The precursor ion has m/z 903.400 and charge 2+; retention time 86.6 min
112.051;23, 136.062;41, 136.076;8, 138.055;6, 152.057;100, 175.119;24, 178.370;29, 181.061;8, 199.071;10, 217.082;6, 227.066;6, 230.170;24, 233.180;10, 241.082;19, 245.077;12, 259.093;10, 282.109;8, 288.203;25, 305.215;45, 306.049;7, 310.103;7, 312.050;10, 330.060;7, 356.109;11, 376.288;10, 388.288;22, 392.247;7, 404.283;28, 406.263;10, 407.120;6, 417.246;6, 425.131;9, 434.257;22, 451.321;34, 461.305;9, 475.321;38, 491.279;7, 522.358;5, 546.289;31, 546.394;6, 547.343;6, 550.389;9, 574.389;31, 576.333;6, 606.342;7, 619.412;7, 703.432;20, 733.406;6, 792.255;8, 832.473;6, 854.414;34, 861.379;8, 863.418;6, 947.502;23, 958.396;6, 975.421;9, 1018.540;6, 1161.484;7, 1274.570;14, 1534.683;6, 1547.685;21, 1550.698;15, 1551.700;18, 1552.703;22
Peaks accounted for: tag ion at 305.215, prec-H3PO4^2 at 854.414, y4 at 546.289, y2 at 288.203, y1 at 175.119, b1 at 434.257, y11-H3PO4 at 1274.570, a1 at 406.263, y8-H3PO4 at 975.421, y7-H3PO4 at 861.379, y10-H3PO4 at 1161.484, b4 at 733.406, b2 at 547.343, y3 at 417.246
Call: [+304.2071]-ELGENMS[+79.9663]DEELR [high]
PTMs: a TMTpro tag on the N-terminus and phosphorylation on S7 | Molecular formula: C64[13C]7H118N17[15N]2O31PS | Theoretical neutral mass: 1804.7875 Da | Share of listed intensity explained: 24% | Bond coverage: 7 of 11 | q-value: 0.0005 | Protein: Centrin-3 (Cetn3, O35648) | Organism: Mus musculus | Precursor neutral mass: 1804.785 Da | Residues whose order the peaks leave open: G3-E4, N5-D8

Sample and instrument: The sample was sourced from Mus musculus. Proteolysis was carried out with trypsin. Spectra were recorded on Orbitrap Fusion Lumos using HCD fragmentation.